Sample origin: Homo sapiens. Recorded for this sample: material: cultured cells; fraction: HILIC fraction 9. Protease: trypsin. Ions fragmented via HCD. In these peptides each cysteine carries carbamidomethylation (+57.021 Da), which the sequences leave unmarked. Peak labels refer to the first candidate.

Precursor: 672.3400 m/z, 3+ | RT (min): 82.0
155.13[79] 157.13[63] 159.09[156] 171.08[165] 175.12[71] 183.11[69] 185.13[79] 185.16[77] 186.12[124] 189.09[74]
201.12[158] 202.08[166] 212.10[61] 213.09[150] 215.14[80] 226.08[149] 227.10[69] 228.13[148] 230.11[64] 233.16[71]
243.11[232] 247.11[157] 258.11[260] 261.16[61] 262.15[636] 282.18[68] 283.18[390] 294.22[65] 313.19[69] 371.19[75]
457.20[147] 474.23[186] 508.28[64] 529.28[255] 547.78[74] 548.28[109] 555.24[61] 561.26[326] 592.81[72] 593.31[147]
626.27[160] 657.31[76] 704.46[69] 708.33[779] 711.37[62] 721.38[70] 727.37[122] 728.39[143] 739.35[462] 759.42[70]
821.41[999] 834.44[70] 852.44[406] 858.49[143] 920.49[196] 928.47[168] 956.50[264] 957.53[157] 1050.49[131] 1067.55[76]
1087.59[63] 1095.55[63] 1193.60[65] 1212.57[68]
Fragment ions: int(AL-CO) = 157.13, y1 = 175.12, int(AL) = 185.13, int(PD) = 213.09, int(IN) = 228.13, int(LF-CO) = 233.16, int(NQ) = 243.11, int(LF) = 261.16, y2 = 262.15, int(QAL) = 313.19, y4-NH3 = 457.20, y4 = 474.23, b10(2+) = 547.78, b10(2+) 13C = 548.28, b5 = 555.24, y5 = 561.26, b6 = 626.27, y6 = 708.33, b7 = 739.35, y7 = 821.41, b8-H2O = 834.44, b8 = 852.44, y8 = 920.49, b11 = 1193.60
Assignment: MTGHQALINQVLFSPDSR at M+1
Probability correct: 75%
Competing matches: MTGHQALIN[Deamidated]QVLFSPDSR 10%; MTGHQALINQ[Deamidated]VLFSPDSR 5%